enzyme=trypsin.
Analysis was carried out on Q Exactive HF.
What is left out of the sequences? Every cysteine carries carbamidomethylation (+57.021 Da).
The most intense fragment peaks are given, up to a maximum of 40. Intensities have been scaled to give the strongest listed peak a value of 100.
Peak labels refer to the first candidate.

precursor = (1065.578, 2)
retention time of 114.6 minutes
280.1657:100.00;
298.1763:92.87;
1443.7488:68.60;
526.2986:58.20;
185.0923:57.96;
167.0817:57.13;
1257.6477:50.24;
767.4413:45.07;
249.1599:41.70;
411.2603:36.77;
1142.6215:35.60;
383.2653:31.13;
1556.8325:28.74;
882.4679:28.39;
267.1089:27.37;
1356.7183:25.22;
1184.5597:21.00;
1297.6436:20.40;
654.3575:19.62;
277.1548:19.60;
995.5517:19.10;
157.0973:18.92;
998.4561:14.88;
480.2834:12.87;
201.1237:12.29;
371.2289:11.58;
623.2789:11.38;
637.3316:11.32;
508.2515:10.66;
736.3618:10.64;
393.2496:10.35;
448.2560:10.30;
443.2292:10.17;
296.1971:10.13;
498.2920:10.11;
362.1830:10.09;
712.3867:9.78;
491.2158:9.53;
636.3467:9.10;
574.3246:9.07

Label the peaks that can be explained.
{"y4": 526.2986, "y5 +Q": 654.3575, "y6 +L": 767.4413, "y7 +D": 882.4679, "y8 +L": 995.5517, "y9 +F": 1142.6215, "y10 +D": 1257.6477, "y11 +V": 1356.7183, "y12 +S": 1443.7488, "y13 +L": 1556.8325, "b2 +LY": 277.1548, "b5 +PSL": 574.3246, "y3-H2O": 371.2289, "y5-H2O": 636.3467, "y5-NH3": 637.3316, "b4-H2O": 443.2292, "a2": 249.1599, "int(PS-CO)": 157.0973, "int(PS-H2O)": 167.0817, "int(PS)": 185.0923, "int(SL)": 201.1237, "int(HE)": 267.1089, "int(PSL-H2O)": 280.1657, "int(PSL)": 298.1763, "int(PSLL)": 411.2603, "int(DFLD)": 491.2158, "int(PSLLS)": 498.2920, "int(LQHE)": 508.2515}

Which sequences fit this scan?
  LYPSLLSVDFLDLQHELK, 99%

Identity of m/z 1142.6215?
The peak at m/z 1142.6215 comes from y9, that is, the last 9 residues (FLDLQHELK), charge 1+.